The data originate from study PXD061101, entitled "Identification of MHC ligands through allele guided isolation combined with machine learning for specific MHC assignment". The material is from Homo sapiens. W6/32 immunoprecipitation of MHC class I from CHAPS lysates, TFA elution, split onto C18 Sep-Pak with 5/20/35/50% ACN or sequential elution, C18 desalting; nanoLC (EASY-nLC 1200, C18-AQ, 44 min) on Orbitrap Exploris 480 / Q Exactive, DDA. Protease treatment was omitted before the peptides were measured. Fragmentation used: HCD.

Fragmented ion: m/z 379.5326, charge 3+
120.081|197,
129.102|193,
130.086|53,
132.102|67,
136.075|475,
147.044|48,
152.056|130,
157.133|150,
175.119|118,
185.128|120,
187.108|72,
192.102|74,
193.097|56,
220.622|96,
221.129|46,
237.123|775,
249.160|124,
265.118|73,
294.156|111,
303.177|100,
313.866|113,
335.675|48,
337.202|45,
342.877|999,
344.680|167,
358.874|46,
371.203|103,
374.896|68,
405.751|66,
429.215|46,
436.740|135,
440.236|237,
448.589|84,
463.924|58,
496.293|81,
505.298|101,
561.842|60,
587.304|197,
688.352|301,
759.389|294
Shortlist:
- TYLATFHQR | 0.99
Mods: none
Chemical formula: C52H77N15O14
Calculated mass: 1135.5774 Da
Cleavages seen: 7 of 8
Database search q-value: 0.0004
Residues whose order the peaks leave open: T1-Y2
Labelled peaks: 237.123: a2, 136.075: immonium Y, 688.352: y5, 759.389: y6, 440.236: y3, 120.081: immonium F, 587.304: y4, 344.680: y5++, 157.133: internal LA-CO, 436.740: y7++, 185.128: internal LA, 175.119: y1, 294.156: y4++, 303.177: y2, 220.622: y3++, 265.118: b2, 335.675: y5-H2O++